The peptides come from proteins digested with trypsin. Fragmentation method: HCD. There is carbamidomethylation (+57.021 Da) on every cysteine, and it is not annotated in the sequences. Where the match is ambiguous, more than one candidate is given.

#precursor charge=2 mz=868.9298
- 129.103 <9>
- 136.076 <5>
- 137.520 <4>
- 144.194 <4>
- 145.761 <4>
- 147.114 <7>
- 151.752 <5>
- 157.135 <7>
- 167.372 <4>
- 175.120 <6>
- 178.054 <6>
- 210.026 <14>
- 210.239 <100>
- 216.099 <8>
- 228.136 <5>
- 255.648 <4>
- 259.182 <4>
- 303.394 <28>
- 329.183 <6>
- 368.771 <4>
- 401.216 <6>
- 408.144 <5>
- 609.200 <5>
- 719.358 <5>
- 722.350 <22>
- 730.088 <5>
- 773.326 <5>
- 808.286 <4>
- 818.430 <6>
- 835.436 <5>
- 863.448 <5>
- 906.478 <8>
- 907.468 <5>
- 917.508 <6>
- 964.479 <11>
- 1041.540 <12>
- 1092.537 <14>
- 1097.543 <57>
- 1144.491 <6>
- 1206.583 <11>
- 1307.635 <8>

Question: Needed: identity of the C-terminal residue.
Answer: It is lysine (K).

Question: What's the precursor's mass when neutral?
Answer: The neutral mass is 1735.845 Da, from (m/z − 1.00728) × 2.

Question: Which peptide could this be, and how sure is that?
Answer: INTTTNGAEIGGAFGGEK
Confidence: 99%

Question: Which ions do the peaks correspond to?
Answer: {"y1-H2O": 129.103, "y1": 147.114, "b2": 228.136, "b3": 329.183, "y8": 722.350, "y9": 835.436, "y10": 964.479, "y12": 1092.537, "y13": 1206.583, "y14": 1307.635}

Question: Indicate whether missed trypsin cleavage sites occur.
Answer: No, none.

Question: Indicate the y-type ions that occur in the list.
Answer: y1, y8, y9, y10, y12, y13 and y14.